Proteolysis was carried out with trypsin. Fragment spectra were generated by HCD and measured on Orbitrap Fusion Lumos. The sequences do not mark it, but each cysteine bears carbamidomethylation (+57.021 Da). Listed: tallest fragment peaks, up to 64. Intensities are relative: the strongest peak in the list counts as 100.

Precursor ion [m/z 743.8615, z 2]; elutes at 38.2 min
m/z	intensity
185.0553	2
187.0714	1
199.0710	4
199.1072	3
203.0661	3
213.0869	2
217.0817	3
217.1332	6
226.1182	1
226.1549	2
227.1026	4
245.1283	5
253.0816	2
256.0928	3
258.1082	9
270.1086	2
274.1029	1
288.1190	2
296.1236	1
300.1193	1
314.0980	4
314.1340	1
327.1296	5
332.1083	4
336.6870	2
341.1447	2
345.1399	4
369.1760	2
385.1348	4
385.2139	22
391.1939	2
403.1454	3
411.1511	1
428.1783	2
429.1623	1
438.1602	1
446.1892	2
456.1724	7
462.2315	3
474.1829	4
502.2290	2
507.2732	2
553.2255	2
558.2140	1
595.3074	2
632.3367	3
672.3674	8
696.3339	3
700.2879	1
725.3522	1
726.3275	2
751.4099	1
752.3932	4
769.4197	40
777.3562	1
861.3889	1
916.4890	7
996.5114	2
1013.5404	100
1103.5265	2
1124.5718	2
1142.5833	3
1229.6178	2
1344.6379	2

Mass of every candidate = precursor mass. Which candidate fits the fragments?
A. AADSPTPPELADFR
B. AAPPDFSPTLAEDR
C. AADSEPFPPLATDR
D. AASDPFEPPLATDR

Pick C, AADSEPFPPLATDR.

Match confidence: 99%
Assignments:
mz,ion
391.1939,y3
462.2315,y4
672.3674,y6
769.4197,y7
385.2139,y7²⁺
916.4890,y8
1013.5404,y9
507.2732,y9²⁺
1142.5833,y10
1229.6178,y11
1344.6379,y12
258.1082,b3
345.1399,b4
474.1829,b5
751.4099,y7-H2O
752.3932,y7-NH3
996.5114,y9-NH3
1124.5718,y10-H2O
327.1296,b4-H2O
456.1724,b5-H2O
553.2255,b6-H2O
700.2879,b7-H2O
446.1892,a5
185.0553,internal DS-H2O
187.0714,internal AD
199.0710,internal SE-H2O
199.1072,internal EP-CO
203.0661,internal DS
217.0817,internal SE
217.1332,internal PF-CO
227.1026,internal EP
245.1283,internal PF
256.0928,internal ADS-H2O
270.1086,internal ATD-H2O
274.1029,internal ADS
288.1190,internal ATD
296.1236,internal SEP-H2O
314.0980,internal DSE-H2O
314.1340,internal SEP
332.1083,internal DSE
403.1454,internal ADSE
429.1623,internal DSEP
595.3074,internal PPLATD